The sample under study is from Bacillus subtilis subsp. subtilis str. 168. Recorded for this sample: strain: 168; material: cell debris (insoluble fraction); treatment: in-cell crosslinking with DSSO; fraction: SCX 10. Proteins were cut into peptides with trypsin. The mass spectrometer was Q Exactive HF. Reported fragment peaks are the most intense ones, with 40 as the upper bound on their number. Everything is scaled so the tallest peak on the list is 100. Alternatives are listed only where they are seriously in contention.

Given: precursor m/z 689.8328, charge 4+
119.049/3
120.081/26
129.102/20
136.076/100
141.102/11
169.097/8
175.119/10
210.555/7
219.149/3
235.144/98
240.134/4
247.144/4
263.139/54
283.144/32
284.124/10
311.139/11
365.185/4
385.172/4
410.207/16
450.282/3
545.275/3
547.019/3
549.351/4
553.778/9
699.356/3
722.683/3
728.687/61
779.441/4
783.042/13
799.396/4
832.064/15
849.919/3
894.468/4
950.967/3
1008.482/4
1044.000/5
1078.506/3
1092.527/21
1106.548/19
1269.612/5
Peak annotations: y1 +R = 175.119 | y3 +FK = 450.282 | y4 +V = 549.351 | y6 +TE = 779.441 | y7 +D = 894.468 | y9 +PD = 1106.548 | y9^2 = 553.778 | y10 +Y = 1269.612 | y11^2 +K = 699.356 | y13^2 +AE = 799.396 | y14^2 +T = 849.919 | y16^2 +TT = 950.967 | y17^2 +D = 1008.482 | y18^2 +A = 1044.000 | y19^2 +P = 1092.527 | y19^3 = 728.687 | y20^3 +Y = 783.042 | y21^3 +F = 832.064 | b2 +YV = 263.139 | b3 +F = 410.207 | a2 = 235.144 | internal-PA-28 = 141.102 | internal-PA = 169.097 | internal-VF-28 = 219.149 | internal-VF = 247.144 | internal-FY-28 = 283.144 | internal-PAD = 284.124 | internal-FY = 311.139 | internal-PADT = 385.172 | immonium F = 120.081 | immonium Y = 136.076
Interpretation: YVFYPADTTTAEKYPDDTEVFKR
Probability: 99%
Molecular formula: C127H182N28O41 | Monoisotopic mass: 2755.3017 Da | Mass error: +0.1 ppm | Taxon: Bacillus subtilis | Precursor neutral mass: 2755.302 Da